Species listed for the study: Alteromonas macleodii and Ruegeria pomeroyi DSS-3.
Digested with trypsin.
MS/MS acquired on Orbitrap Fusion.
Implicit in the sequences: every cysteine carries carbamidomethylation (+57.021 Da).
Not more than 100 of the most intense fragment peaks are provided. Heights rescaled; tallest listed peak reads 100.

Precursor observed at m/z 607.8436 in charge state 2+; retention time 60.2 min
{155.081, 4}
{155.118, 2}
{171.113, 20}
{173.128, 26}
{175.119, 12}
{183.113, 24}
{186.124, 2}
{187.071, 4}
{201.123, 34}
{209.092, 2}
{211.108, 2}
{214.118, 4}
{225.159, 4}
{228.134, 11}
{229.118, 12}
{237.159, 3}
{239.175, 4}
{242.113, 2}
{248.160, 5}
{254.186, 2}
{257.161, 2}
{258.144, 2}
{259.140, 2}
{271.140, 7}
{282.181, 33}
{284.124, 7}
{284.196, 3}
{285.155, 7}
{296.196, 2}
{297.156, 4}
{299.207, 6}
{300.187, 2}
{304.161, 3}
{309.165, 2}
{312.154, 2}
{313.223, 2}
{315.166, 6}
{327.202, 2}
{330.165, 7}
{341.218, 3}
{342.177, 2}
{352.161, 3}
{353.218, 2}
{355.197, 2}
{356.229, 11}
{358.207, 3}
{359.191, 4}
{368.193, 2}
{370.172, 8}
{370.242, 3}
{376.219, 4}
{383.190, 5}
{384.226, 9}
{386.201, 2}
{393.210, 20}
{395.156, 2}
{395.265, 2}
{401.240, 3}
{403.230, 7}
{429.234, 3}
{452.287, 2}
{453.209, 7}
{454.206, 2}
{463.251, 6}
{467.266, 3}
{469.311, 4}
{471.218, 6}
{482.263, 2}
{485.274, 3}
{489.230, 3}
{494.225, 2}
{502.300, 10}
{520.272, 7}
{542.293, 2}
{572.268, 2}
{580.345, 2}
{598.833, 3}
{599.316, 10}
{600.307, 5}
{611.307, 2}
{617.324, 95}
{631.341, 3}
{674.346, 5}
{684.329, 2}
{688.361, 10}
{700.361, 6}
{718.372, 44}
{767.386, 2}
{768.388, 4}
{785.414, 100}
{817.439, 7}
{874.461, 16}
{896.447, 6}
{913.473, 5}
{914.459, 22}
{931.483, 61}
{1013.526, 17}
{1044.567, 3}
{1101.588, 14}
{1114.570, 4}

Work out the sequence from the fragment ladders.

With a charge of 2+, the precursor at m/z 607.8436 amounts to 1213.673 Da as a neutral molecule.

y ladder, read from the C-terminal end, beginning with water plus a proton (19.018):
y2 248.160: +229.142 = tentatively K + T, order unknown
y3 376.219: +128.059 = Q
y4 463.251: +87.032 = S
y5 520.272: +57.021 = G
y6 617.324: +97.052 = P
y7 718.372: +101.048 = T
y8 817.439: +99.067 = V
y9 874.461: +57.022 = G
y10 931.483: +57.022 = G
y11 1044.567: +113.084 = L/I
y12 1101.588: +57.021 = G
Interval from the last y ion to the full peptide (MH+): 113.09 = L/I

b fragments, read from the N-terminus, starting with one proton (1.007):
b2 171.113: +170.106 = tentatively A + V, or G + L/I, order unknown
b3 284.196: +113.083 = L/I
b4 341.218: +57.022 = G

Together the steps give LGLGGVTPGSQ<229.142>, with each open stretch written as its mass. L = Leu or Ile.

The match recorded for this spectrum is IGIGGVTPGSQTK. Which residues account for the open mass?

229.142 Da is TK, whose residues add up to 229.143.
Peptide mass: 1213.667 Da (calculated).

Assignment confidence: good, 90%
Fragment ions: b2 (171.113), int(GGV) (214.118), int(GIG) (228.134), int(PGS) (242.113), y2 (248.160), int(GVT) (258.144), b3 (284.196), int(GIGG) (285.155), y6 2+ (309.165), a4 (313.223), int(GGVT) (315.166), int(IGGV) (327.202), b4 (341.218), int(GVTP) (355.197), y3-H2O (358.207), y3-NH3 (359.191), int(PGSQ) (370.172), y3 (376.219), y4 (463.251), int(PGSQT) (471.218), y5 (520.272), y12-H2O 2+ (542.293), b7-H2O (580.345), parent-H2O 2+ (598.833), y6 (617.324), y7-H2O (700.361), y7 (718.372), y8 (817.439), y9 (874.461), y10-H2O (913.473), y10-NH3 (914.459), y10 (931.483), y11 (1044.567), y12 (1101.588)
Likely co-fragmented peptide: VTVEPGEVVER/2 at m/z 607.32, with y1 (175.119), b2 (201.123), y2 (304.161), y3 (403.230), b4 (429.234), y4 (502.300), y5 (631.341), y6 (688.361), y7 (785.414), y9 (1013.526), y10 (1114.570)